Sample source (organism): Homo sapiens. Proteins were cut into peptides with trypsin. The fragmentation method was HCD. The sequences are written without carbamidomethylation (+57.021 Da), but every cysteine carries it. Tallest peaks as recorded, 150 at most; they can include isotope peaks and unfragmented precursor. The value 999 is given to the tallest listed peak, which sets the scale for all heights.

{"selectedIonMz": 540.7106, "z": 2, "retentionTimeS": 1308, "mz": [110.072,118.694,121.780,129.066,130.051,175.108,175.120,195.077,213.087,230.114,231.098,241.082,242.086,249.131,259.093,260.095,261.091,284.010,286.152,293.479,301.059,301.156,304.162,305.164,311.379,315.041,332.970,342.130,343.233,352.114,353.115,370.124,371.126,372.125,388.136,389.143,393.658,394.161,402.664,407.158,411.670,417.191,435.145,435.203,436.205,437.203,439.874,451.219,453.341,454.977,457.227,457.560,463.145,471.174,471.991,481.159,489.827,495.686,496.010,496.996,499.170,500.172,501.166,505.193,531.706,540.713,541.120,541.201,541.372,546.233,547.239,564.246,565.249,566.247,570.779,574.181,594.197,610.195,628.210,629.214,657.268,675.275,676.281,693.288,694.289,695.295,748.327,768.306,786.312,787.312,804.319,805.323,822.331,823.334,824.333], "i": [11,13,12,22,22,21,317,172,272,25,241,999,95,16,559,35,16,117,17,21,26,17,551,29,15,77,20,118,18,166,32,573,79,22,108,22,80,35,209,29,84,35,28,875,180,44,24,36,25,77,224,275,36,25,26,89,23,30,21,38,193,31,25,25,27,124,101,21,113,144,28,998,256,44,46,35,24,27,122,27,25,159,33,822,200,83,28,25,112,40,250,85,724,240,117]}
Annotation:
  175.120 y1
  304.162 y2
  435.203 y3
  564.246 y4
  693.288 y5
  822.331 y6
  411.670 y6++
  259.093 b2
  388.136 b3
  286.152 y2-H2O
  417.191 y3-H2O
  546.233 y4-H2O
  675.275 y5-H2O
  804.319 y6-H2O
  402.664 y6-H2O++
  241.082 b2-H2O
  370.124 b3-H2O
  499.170 b4-H2O
  628.210 b5-H2O
  231.098 a2
  531.706 parent-H2O++
  540.713 parent++
  261.091 int. EM
  242.086 b2-H2O isotope
  260.095 b2 isotope
  305.164 y2 isotope
  371.126 b3-H2O isotope
  389.143 b3 isotope
  436.205 y3 isotope
  500.172 b4-H2O isotope
  547.239 y4-H2O isotope
  565.249 y4 isotope
  566.247 y4 2nd isotope
  629.214 b5-H2O isotope
  676.281 y5-H2O isotope
  694.289 y5 isotope
  695.295 y5 2nd isotope
  805.323 y6-H2O isotope
  823.334 y6 isotope
  824.333 y6 2nd isotope
Possible identities:
* EEEEEMER (confidence 99%)
PTMs: none
Formula: C41H65N11O21S
Mass error: -1.0 ppm
Cleavages seen: 6 of 7
Neutral mass: 1079.407 Da
Residues whose order the peaks leave open: none